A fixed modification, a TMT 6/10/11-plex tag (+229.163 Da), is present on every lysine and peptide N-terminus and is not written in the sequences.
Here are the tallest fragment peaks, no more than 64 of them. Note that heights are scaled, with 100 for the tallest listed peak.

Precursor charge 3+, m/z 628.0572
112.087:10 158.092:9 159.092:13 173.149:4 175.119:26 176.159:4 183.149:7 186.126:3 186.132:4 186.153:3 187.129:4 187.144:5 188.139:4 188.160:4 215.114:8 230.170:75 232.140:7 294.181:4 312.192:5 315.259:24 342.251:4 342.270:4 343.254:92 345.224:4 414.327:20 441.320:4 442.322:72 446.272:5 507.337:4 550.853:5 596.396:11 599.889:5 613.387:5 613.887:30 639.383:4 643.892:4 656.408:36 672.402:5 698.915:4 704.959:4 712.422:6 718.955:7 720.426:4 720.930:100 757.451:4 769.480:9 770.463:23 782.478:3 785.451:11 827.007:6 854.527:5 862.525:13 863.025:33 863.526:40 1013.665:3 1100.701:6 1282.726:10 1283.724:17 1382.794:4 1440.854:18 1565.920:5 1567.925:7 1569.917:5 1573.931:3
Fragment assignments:
imm(R-NH3): 112.09
y1-NH3+: 158.09
imm(W): 159.09
y1+: 175.12
y2-NH3+: 215.11
cleaved tag: 230.17
y2+: 232.14
internal PIT-H2O: 294.18
internal PIT: 312.19
a1+: 315.26
b1+: 343.25
y3+: 345.22
a2+: 414.33
b2+: 442.32
y4+: 446.27
y7++: 507.34
y8++: 550.85
b4+: 596.40
b7++: 613.89
y6-NH3+: 639.38
y9++: 643.89
y6+: 656.41
y10++: 672.40
y11-NH3++: 712.42
b9++: 718.96
y11++: 720.93
b10++: 769.48
y12++: 770.46
b5+: 782.48
internal PGWSK: 785.45
b12++: 854.53
y7+: 1013.67
y8+: 1100.70
y11+: 1440.85
ID: LVPGWSKPITIGR (prob. 99%)
Formula: C83[13C]8H150N20[15N]2O20
Bonds covered: 11 of 12
Taxon: Equus caballus
Observed mass: 1881.150 Da
Order taken from the database: P8-I9

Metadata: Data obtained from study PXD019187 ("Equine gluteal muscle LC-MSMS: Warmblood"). Taxonomy: Equus caballus. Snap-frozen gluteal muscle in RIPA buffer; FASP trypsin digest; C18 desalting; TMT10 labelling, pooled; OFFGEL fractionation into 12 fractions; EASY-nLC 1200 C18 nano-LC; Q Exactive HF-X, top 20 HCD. Recorded for this sample: strain: Warmblood; material: gluteus medius muscle; mixed groups: myofibrillar myopathy and control horses in one TMT10 set; extract: RIPA buffer protein extract, tryptic peptides. The proteins had been digested by trypsin.